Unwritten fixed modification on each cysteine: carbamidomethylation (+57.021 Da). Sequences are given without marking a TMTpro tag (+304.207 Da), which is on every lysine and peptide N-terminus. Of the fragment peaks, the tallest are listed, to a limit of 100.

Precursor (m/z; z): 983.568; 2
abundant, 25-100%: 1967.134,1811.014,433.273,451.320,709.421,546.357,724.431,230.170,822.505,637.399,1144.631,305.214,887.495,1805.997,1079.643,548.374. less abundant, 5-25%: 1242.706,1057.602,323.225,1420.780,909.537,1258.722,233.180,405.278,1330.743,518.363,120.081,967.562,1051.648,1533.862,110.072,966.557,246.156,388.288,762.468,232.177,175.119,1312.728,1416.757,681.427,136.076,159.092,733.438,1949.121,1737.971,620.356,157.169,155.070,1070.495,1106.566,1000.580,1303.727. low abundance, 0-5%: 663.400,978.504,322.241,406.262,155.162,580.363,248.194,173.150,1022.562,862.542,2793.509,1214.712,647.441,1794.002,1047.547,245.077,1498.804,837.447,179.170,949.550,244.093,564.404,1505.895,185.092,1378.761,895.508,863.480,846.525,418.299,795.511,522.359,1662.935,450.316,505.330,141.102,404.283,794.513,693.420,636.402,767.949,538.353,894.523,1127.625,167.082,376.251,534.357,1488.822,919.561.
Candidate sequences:
1. QIYLSGLYSWK (99%)
Elemental formula: C82[13C]14H146N16[15N]4O23; Calculated mass: 1965.1221 Da; Share of listed intensity explained: 52%; Cleavages seen: 10 of 10; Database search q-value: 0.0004; Protein match: carnitine O-palmitoyltransferase (CPT1A, A0A9F2NW65); Protein positions: 30-40; Organism: Python bivittatus; Measured neutral mass: 1965.121 Da; Residues the ladder does not order: none
Fragment ions:
y1 451.320
y2 637.399
y3 724.431
y4 887.495
y5 1000.580
y6 1057.602
y7 1144.631
y9 1420.780
y10 1533.862
b1 433.273
b2 546.357
b3 709.421
b4 822.505
b5 909.537
b6 966.557
b7 1079.643
b8 1242.706
y8-H2O(2+) 620.356
a1 405.278
a2 518.363
a3 681.427
a4 794.513
a7 1051.648
a8 1214.712
Y immonium 136.076
W immonium 159.092
cleaved tag 305.214
b6 13C 967.562

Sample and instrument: Species: Python bivittatus. Experimental condition: material: heart ventricle tissue; mixed: pooled feeding timepoints (TMT multiplex). Digestion protease: trypsin. Spectrometer: Q Exactive HF-X. Note that fragments of known charge are reported as if singly charged.